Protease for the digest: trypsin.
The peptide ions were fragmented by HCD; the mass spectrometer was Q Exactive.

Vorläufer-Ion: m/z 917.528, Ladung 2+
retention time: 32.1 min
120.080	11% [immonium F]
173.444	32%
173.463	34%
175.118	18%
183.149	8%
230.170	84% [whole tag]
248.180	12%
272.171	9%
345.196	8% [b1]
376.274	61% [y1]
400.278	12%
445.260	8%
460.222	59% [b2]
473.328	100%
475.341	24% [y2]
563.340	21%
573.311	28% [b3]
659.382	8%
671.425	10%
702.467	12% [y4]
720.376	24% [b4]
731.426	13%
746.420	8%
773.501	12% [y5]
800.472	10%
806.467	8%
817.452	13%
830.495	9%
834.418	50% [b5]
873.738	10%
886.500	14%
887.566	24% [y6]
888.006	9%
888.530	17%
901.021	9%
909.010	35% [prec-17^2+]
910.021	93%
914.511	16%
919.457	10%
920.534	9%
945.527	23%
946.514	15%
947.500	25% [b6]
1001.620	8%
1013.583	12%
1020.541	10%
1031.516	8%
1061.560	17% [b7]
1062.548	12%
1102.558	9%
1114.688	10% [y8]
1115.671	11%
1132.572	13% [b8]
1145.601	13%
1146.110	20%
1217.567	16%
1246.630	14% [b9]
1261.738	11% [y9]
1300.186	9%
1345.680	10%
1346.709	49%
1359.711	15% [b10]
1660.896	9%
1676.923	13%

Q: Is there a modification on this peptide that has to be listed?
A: Yes. To be listed: a TMT 6/10/11-plex tag on the N-terminus and a TMT 6/10/11-plex tag on K12.

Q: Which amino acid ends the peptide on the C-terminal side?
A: K (lysine).

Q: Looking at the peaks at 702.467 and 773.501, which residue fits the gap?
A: Taking the difference yields 71.034, in agreement with alanine (A), residue mass 71.037.

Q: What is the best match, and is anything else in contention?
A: [TMT6plex]-DDLFNINANIVK[TMT6plex], probability 99%

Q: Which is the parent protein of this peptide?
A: Malate dehydrogenase, chloroplastic (At3g47520, Q9SN86), residues 169 to 180; the same sequence is also encoded elsewhere (other genes: 1).

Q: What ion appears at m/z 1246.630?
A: The peak at m/z 1246.630 is b9: the first 9 residues (DDLFNINAN), charge 1+.

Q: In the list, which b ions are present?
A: b1, b2, b3, b4, b5, b6, b7, b8, b9 and b10.

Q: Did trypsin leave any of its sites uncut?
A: No, none.